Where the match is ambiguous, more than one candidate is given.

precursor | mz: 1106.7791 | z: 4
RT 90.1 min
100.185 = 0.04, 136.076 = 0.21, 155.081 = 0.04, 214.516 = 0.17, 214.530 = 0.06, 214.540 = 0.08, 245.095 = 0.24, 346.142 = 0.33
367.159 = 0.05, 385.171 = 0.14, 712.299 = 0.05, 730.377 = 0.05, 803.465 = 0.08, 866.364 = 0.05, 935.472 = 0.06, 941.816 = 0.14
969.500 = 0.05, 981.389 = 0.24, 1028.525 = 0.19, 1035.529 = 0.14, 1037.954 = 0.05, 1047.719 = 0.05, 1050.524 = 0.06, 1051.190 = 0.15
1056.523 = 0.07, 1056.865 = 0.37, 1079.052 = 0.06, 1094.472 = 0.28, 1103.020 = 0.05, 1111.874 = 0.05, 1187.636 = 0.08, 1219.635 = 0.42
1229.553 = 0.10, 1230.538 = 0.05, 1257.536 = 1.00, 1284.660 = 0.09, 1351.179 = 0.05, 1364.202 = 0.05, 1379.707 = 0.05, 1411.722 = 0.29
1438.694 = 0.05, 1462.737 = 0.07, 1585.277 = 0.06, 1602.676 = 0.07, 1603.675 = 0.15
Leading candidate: RSDSYQEDIYPM[+15.9949]TPGTEPALTPDEWLGGINRDPVLM[+15.9949]SLK
Confidence: tentative
Observed mass: 4423.087 Da
Labelled peaks: b10 (1257.536) | y22 2+ (1219.635) | internal PM[+15.9949]T (346.142) | y26 2+ (1411.722) | b9 (1094.472) | b8 (981.389) | internal PM[+15.9949] (245.095) | imm. Y (136.076) | y18 2+ (1028.525) | internal PGTE (385.171) | y7 (803.465) | y22-CH4SO 2+ (1187.636) | b13 (1602.676) | y29 3+ (1056.523) | y19 2+ (1079.052) | b7 (866.364) | internal PG (155.081)

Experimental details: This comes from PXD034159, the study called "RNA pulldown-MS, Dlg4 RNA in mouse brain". The biological material was derived from Mus musculus. Conditions of this sample: material: brain lysate; extract: RNA pulldown eluate (biotin elution). Peptides were produced with trypsin as the protease. Acquisition was done on Q Exactive HF.